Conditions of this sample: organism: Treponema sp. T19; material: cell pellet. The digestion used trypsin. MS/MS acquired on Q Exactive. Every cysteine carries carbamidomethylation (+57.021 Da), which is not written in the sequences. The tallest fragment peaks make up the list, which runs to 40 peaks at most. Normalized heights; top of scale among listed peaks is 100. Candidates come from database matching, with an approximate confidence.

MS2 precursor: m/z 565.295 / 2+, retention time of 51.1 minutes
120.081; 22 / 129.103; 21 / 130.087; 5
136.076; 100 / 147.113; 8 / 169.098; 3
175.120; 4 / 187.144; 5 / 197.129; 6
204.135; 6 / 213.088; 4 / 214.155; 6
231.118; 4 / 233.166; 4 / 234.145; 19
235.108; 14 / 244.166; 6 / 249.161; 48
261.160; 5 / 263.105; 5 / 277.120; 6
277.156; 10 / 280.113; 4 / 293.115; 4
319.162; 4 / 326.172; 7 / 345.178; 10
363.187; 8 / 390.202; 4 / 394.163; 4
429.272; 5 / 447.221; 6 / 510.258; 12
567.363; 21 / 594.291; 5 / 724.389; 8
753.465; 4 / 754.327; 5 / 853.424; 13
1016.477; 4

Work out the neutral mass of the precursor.
(m/z − 1.00728) × 2 = 1128.575 Da.

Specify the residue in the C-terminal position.
It is lysine (K).

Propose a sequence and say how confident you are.
LYETLFESK
Match confidence: 0.99

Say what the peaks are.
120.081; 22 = immonium F / 129.103; 21 = y1-H2O / 130.087; 5 = y1-NH3
136.076; 100 = immonium Y / 147.113; 8 = y1 / 169.098; 3 = ?
175.120; 4 = ? / 187.144; 5 = ? / 197.129; 6 = ?
204.135; 6 = ? / 213.088; 4 = ? / 214.155; 6 = ?
231.118; 4 = ? / 233.166; 4 = LF-CO internal / 234.145; 19 = y2
235.108; 14 = ? / 244.166; 6 = ? / 249.161; 48 = a2
261.160; 5 = LF internal / 263.105; 5 = ? / 277.120; 6 = FE internal
277.156; 10 = b2 / 280.113; 4 = ? / 293.115; 4 = YE internal
319.162; 4 = ? / 326.172; 7 = ? / 345.178; 10 = y3-H2O
363.187; 8 = y3 / 390.202; 4 = LFE internal / 394.163; 4 = YET internal
429.272; 5 = ? / 447.221; 6 = ? / 510.258; 12 = y4
567.363; 21 = ? / 594.291; 5 = ? / 724.389; 8 = y6
753.465; 4 = ? / 754.327; 5 = ? / 853.424; 13 = y7
1016.477; 4 = ?

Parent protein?
Transposase (putative) YhgA-like domain-containing protein (HMPREF9195_00982, A0AA87NRI3, Treponema medium), residues 95 to 103.

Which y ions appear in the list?
y1, y2, y3, y4, y6 and y7.

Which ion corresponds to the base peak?
m/z 136.076: immonium Y, the immonium ion of tyrosine.